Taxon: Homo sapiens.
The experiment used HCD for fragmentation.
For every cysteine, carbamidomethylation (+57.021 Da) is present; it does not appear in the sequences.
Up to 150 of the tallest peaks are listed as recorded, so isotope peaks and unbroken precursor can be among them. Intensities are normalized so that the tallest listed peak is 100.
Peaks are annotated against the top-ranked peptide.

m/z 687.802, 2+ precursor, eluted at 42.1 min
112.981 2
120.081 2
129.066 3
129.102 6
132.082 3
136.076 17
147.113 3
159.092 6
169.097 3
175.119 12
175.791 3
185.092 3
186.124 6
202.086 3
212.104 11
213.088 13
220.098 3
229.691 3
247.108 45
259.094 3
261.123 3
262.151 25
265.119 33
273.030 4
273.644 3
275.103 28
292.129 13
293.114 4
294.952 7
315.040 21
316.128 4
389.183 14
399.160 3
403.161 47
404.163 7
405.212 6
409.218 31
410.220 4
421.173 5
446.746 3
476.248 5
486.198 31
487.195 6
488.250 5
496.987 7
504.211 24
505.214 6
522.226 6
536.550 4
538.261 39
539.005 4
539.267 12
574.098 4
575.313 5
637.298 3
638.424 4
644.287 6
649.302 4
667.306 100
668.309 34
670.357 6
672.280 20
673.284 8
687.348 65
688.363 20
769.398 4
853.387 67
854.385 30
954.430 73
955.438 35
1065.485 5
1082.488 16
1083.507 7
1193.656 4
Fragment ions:
  175.119 y1 +R
  262.151 y2 +S
  409.218 y3 +F
  538.261 y4 +E
  667.306 y5 +E
  853.387 y6 +W
  954.430 y7 +T
  1082.488 y8 +Q
  293.114 b2 +Q[+0.9840]Y
  421.173 b3 +Q
  522.226 b4 +T
  649.302 y5-H2O
  275.103 b2-H2O
  403.161 b3-H2O
  504.211 b4-H2O
  265.119 a2
  259.094 int. EE
  292.129 int. YQ
  316.128 int. WE
  120.081 imm F
  136.076 imm Y
  159.092 imm W
  404.163 b3-H2O isotope
  410.220 y3 isotope
  505.214 b4-H2O isotope
  539.267 y4 isotope
  668.309 y5 isotope
  854.385 y6 isotope
  955.438 y7 isotope
Proposed peptide: Q[+0.9840]YQTWEEFSR (confidence 0.99)
PTMs: deamidation on Q1; Chemical formula: C62H83N15O21; Calculated mass: 1373.5888 Da; Explained intensity: 63%; From protein: Signal recognition particle 9 kDa protein (SRP9, P49458); Organism: Homo sapiens; Neutral mass: 1373.589 Da; Order taken from the database: Q1-Y2